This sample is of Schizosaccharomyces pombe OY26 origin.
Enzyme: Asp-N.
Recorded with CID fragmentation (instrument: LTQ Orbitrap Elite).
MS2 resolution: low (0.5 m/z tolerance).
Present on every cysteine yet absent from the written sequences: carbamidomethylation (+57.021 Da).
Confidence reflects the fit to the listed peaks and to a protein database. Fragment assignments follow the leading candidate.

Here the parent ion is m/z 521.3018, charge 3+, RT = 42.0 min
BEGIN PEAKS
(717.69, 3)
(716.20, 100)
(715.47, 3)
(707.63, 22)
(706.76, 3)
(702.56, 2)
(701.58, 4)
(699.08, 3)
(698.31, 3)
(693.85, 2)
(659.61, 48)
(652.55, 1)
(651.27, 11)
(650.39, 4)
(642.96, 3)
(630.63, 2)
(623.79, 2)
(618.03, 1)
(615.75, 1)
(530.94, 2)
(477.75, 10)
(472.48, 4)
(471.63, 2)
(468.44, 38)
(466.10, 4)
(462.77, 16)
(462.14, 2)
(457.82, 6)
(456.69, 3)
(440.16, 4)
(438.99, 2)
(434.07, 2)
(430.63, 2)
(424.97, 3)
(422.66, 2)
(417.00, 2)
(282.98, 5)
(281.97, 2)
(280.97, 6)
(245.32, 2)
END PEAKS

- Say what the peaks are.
  245.32 -> y2 +IL, 701.58 -> y7, 717.69 -> y14++, 623.79 -> b12++, 659.61 -> b13++ +A, 716.20 -> b14++ +I, 477.75 -> b14+++, 651.27 -> b13-NH3++, 702.56 -> y7 13C

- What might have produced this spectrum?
  KSKSNTNTAKSVAIL
Match confidence: 99%